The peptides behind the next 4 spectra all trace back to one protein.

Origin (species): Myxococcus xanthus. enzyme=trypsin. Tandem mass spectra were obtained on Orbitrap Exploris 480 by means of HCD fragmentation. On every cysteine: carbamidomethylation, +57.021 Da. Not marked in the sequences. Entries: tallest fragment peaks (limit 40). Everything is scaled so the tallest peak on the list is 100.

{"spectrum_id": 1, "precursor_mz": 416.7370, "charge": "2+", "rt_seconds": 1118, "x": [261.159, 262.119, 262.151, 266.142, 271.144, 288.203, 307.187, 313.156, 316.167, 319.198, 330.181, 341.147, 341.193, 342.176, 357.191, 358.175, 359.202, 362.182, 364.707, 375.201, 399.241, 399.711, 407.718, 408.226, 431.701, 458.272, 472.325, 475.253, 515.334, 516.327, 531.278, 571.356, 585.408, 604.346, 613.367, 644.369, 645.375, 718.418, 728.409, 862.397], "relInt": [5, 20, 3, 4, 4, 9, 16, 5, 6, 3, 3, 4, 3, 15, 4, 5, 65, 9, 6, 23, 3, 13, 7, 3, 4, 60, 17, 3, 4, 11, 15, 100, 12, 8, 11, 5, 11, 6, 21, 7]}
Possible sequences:
1. NFLVPSR [99%]
Peak labels: 261.159 -> internal-FL, 262.119 -> b2, 262.151 -> y2, 341.193 -> y3-H2O, 342.176 -> y3-NH3, 357.191 -> b3-H2O, 358.175 -> b3-NH3, 359.202 -> y3, 375.201 -> b3, 408.226 -> precursor-NH3++, 458.272 -> y4, 571.356 -> y5, 718.418 -> y6

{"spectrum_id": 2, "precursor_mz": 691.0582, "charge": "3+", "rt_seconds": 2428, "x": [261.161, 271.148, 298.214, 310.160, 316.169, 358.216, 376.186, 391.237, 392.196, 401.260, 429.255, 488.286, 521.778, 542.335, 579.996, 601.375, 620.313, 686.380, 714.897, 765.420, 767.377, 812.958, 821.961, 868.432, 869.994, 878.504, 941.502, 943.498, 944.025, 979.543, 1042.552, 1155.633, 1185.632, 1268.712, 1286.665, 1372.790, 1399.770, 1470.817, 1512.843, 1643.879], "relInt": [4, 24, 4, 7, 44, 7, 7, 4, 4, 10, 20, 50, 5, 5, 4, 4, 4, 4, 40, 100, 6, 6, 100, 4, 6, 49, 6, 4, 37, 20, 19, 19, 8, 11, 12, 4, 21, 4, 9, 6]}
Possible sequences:
1. LAMLLTGAESLRDVIPFPK [99%]
Peak labels: 316.169 -> b3, 358.216 -> internal-MLL, 391.237 -> y3, 401.260 -> a4, 429.255 -> b4, 488.286 -> y4, 542.335 -> b5, 601.375 -> y5, 714.897 -> y13++, 765.420 -> y14++, 812.958 -> y15-H2O++, 821.961 -> y15++, 869.994 -> y16-NH3++, 878.504 -> y16++, 944.025 -> y17++, 979.543 -> y18++

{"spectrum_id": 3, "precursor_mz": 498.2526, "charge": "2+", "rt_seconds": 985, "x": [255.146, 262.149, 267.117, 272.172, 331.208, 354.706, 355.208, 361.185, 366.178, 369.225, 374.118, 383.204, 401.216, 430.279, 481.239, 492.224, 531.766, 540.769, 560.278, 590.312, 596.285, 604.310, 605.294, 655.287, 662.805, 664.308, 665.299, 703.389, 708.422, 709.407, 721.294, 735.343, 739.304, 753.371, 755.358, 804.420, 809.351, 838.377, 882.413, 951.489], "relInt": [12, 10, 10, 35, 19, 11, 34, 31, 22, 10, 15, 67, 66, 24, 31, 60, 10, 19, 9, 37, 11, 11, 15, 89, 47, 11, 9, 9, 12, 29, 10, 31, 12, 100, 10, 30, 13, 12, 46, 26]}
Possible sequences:
1. LEYCVGVR [99%]
Peak labels: 331.208 -> y3, 430.279 -> y4, 590.312 -> y5, 665.299 -> b5, 753.371 -> y6, 882.413 -> y7
Looks chimeric with: MKDGGYSVYMEGR, 3+, precursor 498.22. Ions: 361.185 -> y3, 492.224 -> y4, 655.287 -> y5, 739.304 -> b7, 838.377 -> b8

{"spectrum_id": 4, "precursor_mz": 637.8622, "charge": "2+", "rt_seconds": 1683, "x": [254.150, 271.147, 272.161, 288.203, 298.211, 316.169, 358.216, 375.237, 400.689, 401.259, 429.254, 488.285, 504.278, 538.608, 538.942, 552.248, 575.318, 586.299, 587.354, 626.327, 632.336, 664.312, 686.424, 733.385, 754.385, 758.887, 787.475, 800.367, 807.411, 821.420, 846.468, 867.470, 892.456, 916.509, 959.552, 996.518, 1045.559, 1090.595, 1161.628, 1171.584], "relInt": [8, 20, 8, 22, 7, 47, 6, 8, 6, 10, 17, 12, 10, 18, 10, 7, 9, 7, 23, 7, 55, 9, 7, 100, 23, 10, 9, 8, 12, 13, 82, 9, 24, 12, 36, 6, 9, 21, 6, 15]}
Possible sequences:
1. LAMLLTGAESLR [99%]
Peak labels: 254.150 -> internal-LTG-H2O, 272.161 -> internal-LTG, 288.203 -> y2, 316.169 -> b3, 358.216 -> internal-MLL, 375.237 -> y3, 401.259 -> a4, 429.254 -> b4, 504.278 -> y4, 575.318 -> y5, 632.336 -> y6, 733.385 -> y7, 846.468 -> y8, 959.552 -> y9, 1090.595 -> y10, 1161.628 -> y11

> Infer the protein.
Aspartate--tRNA(Asp/Asn) ligase (aspS, A0A7Y4MUL5).

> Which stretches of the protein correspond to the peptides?
LEYCVGVR (74-81), NFLVPSR (185-191), LAMLLTGAESLR (554-565), LAMLLTGAESLRDVIPFPK (554-572).

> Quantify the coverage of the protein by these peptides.
Coverage 6% (34/606 residues).